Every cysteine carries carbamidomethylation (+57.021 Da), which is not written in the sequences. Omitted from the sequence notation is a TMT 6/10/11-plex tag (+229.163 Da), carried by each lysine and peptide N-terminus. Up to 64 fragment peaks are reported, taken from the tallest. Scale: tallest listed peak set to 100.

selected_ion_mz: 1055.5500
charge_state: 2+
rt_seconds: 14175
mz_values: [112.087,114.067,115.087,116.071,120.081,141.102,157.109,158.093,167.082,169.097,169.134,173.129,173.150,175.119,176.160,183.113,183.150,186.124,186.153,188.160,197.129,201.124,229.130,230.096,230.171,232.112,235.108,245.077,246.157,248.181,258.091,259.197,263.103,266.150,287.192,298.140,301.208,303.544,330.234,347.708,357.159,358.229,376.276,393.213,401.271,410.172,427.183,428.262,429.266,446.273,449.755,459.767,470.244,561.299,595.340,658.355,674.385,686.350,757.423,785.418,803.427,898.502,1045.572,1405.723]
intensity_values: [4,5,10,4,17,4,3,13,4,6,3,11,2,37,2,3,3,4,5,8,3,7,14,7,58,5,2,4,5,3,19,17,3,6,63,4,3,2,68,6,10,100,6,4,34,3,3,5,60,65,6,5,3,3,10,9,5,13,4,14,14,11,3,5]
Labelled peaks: imm(R-17) 112.087, imm(F) 120.081, internal-AP-28 141.102, y1-18 157.109, y1-17 158.093, internal-AP 169.097, internal-SI-28 173.129, y1 175.119, internal-SI-18 183.113, internal-SI 201.124, y2-17 229.130, internal-PC-28 230.096, tag ion 230.171, internal-FD-28 235.108, internal-DE 245.077, y2 246.157, internal-PC 258.091, a1 259.197, internal-FD 263.103, b1 287.192, a2 330.234, internal-PCV 357.159, b2 358.229, a3 401.271, internal-FFD 410.172, y4-18 428.262, b3 429.266, y4 446.273, internal-PCVL 470.244, y5 561.299, a5 658.355, y6 674.385, b5 686.350, a6 757.423, b6 785.418, y7 803.427, b7 898.502, b8 1045.572
Possible peptides: {"GAAPCVLFFDELDSIAR": "99%"}
Molecular formula: C92[13C]4H149N22[15N]O28S; Error: +4.1 ppm; Explained intensity: 86%; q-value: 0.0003; Precursor neutral mass: 2109.085 Da; Order not fixed by the main ion series: P4-C5, F9-D10, S14-I15

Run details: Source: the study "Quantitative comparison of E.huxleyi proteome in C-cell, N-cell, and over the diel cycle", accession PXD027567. In terms of species, the sample is from Emiliania huxleyi. Cleavage enzyme: trypsin. These are HCD spectra acquired on Q Exactive HF.